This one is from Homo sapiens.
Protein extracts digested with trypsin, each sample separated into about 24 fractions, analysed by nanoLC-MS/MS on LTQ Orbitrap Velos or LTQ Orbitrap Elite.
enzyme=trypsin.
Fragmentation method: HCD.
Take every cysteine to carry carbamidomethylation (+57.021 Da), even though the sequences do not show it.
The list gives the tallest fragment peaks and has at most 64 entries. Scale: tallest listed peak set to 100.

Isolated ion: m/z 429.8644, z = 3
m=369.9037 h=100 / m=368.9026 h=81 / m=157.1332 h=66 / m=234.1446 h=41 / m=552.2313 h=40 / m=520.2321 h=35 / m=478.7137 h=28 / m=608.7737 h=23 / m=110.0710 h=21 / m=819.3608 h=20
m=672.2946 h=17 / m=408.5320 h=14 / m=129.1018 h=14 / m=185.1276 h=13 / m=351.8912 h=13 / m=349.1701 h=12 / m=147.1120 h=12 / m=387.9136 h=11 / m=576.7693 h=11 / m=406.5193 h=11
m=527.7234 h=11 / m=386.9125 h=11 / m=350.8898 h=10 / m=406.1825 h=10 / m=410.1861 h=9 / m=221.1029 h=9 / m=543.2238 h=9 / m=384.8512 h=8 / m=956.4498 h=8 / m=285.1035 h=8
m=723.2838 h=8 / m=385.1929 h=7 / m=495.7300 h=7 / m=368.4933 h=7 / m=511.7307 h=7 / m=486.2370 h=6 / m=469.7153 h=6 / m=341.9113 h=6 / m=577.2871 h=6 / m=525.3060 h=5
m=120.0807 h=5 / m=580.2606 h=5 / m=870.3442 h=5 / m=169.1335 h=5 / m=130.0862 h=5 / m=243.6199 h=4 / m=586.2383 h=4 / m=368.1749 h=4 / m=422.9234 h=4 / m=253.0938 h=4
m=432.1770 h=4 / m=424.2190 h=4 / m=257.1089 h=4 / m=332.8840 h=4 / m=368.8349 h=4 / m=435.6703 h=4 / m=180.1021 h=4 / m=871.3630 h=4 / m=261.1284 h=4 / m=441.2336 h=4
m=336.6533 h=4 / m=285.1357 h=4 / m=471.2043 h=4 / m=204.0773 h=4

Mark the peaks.
157.1332 -> a2 | 234.1446 -> y2 | 552.2313 -> y9++ | 520.2321 -> y9-CH4SO++ | 478.7137 -> y8++ | 608.7737 -> y10++ | 110.0710 -> H immonium | 819.3608 -> y7 | 672.2946 -> y6 | 408.5320 -> precursor-CH4SO+++ | 129.1018 -> y1-H2O | 185.1276 -> b2 | 349.1701 -> y3 | 147.1120 -> y1 | 406.5193 -> y10+++ isotope | 527.7234 -> b9++ | 406.1825 -> y10+++ | 410.1861 -> y7++ | 543.2238 -> y9-H2O++ | 285.1035 -> internal M[+15.9949]H | 368.4933 -> y9+++ | 486.2370 -> y4 | 469.7153 -> y8-H2O++ | 120.0807 -> F immonium | 130.0862 -> y1-NH3 | 243.6199 -> y4++ | 253.0938 -> internal HD | 257.1089 -> internal M[+15.9949]H-CO | 261.1284 -> internal LM[+15.9949] | 336.6533 -> y6++ | 285.1357 -> internal HF

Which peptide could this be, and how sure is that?
  ALM[+15.9949]HFGEHDSK	near certain, 99%